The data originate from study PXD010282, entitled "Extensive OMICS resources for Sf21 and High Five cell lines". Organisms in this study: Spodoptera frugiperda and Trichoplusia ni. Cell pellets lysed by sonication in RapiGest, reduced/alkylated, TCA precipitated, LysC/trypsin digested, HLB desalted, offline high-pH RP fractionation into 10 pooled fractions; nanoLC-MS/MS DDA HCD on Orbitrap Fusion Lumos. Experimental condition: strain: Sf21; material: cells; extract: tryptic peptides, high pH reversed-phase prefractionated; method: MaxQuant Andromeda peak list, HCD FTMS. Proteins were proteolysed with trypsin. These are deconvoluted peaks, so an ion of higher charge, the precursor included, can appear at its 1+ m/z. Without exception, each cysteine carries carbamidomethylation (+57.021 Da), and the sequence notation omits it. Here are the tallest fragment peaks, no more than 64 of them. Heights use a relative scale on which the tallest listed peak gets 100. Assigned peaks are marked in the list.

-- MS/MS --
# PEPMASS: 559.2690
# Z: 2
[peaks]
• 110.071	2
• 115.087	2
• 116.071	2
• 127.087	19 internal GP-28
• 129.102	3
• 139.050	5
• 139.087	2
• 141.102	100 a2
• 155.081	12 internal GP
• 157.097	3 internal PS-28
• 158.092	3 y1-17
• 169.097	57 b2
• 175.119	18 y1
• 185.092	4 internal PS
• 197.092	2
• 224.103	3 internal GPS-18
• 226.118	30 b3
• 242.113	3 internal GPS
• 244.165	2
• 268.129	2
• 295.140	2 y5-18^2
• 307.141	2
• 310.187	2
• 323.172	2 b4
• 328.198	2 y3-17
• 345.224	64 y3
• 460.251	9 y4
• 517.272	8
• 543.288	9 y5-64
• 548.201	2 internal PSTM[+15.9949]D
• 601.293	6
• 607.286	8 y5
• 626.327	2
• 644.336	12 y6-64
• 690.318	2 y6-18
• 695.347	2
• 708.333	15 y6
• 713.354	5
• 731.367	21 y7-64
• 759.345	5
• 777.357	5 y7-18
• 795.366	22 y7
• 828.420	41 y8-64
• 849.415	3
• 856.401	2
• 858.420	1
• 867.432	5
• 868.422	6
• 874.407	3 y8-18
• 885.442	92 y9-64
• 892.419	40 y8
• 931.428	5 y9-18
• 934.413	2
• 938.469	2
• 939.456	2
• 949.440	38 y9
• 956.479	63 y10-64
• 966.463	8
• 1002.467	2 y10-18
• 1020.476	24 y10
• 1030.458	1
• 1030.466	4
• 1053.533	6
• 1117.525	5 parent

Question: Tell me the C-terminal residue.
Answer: It is arginine (R).

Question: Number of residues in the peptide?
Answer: 11 residues in total.

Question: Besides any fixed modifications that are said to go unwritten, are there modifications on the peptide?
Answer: Yes, report oxidation on M7.

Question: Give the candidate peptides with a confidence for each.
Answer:
- PAGPSTM[+15.9949]DGLR | high, 99%

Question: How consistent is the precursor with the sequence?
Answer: The error is +0.1 ppm relative to the theoretical m/z of 559.2690.

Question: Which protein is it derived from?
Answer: SFRICE_025319 (SFRICE_025319, A0A2H1WKA2, Spodoptera frugiperda), residues 2 to 12 (not unique: other genes encoding it, 1).